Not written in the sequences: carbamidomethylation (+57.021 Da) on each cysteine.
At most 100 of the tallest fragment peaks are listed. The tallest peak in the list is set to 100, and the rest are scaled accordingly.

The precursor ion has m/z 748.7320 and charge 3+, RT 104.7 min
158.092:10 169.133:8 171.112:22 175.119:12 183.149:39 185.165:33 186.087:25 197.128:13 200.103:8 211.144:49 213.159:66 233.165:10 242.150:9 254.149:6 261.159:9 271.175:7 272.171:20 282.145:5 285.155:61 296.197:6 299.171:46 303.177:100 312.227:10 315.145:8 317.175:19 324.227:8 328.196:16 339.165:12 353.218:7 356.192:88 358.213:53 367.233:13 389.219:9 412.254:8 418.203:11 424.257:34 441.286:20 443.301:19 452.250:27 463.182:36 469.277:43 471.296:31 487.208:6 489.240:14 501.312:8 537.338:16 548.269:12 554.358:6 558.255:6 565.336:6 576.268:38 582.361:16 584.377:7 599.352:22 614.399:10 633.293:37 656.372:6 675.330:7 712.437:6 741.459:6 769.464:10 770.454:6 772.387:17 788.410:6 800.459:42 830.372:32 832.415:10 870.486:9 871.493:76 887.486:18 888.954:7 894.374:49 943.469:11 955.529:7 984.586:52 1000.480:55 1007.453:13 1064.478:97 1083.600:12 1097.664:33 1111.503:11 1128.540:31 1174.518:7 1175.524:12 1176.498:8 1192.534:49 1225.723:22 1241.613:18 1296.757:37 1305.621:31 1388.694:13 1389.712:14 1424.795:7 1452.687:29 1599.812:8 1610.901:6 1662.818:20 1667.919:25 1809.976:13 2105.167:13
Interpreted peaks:
175.119  y1 +R
303.177  y2 +Q
418.203  y3 +D
489.240  y4 +A
576.268  y5 +S
633.293  y6 +G
894.374  y8 +M[Oxidation]N
1007.453  y9 +L
1064.478  y10 +G
1192.534  y11 +Q
1305.621  y12 +L
1452.687  y13 +F
1662.818  y15 +PI
171.112  b2 +GI
285.155  b3 +N
356.192  b4 +A
469.277  b5 +I
582.361  b6 +L
158.092  y1-NH3
830.372  y8-CH4SO
1000.480  y10-CH4SO
1128.540  y11-CH4SO
1174.518  y11-H2O
1241.613  y12-CH4SO
1388.694  y13-CH4SO
339.165  b4-NH3
452.250  b5-NH3
565.336  b6-NH3
328.196  a4
299.171  internal INA
324.227  internal ILP
358.213  internal PIF
389.219  internal FLQ
412.254  internal INAI
471.296  internal LPIF
599.352  internal PIFLQ
656.372  internal PIFLQG
Match: GINAILPIFLQGLM[Oxidation]NGSADQR, probability 99%
PTMs: oxidation on M14; Formula: C98H162N28O30S; Intensity explained: 52%; Species: Sordaria macrospora
Further peaks fit a co-eluting peptide: VLVPSYDLPVVAAGWQAQLIAGELTKPR, charge 4, m/z 748.67; its peaks: b2 213.159, y2 272.171, b3 312.227, y4 501.312, y5 614.399, y7 800.459, y8 871.493, b8 887.486, y9 984.586, b10 1083.600, y10 1097.664, y11 1225.723, y12 1296.757, y14 1610.901, y15 1667.919

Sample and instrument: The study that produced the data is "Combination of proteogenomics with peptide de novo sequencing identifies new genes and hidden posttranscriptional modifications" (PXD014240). The material is from Sordaria macrospora. Sample conditions: strain: R19027 (wild type); genotype: wild type; genome: PRJNA391581; material: mycelium; time: 7 days; medium: BMM liquid medium; method: trypsin digestion, pH 8. The digest was prepared with trypsin.